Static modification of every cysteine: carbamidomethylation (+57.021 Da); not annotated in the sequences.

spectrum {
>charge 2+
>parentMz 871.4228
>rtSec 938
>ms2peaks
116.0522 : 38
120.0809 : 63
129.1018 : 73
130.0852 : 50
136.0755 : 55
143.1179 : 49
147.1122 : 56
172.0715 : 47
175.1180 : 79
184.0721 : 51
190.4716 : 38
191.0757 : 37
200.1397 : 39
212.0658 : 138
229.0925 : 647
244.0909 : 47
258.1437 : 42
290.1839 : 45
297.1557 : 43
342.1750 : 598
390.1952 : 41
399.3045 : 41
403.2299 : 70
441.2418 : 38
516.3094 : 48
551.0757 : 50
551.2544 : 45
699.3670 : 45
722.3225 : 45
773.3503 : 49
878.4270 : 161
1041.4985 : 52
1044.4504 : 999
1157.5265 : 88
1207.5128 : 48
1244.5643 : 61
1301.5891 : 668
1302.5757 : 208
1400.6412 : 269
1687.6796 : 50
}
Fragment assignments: F immonium = 120.0809, Y immonium = 136.0755, y1 = 175.1180, b2-NH3 = 212.0658, b2 = 229.0925, internal GSL = 258.1437, b3 = 342.1750, b4 = 441.2418, y8 = 1044.4504, y9 = 1157.5265, y10 = 1244.5643, y11 = 1301.5891, y12 = 1400.6412
Leading candidate: NNLVGSLPSSYCQFR
How sure: 0.99
Formula: C75H116N22O24S | Mass error: +3.3 ppm | Bonds covered: 7 of 14 | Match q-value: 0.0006 | Measured neutral mass: 1740.831 Da

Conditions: Species listed for the study: Dictyostelium discoideum and Salmonella enterica subsp. enterica serovar Typhimurium str. 14028S. The sample: fraction: gel slice 4. Protease: trypsin. These are HCD spectra acquired on Q Exactive.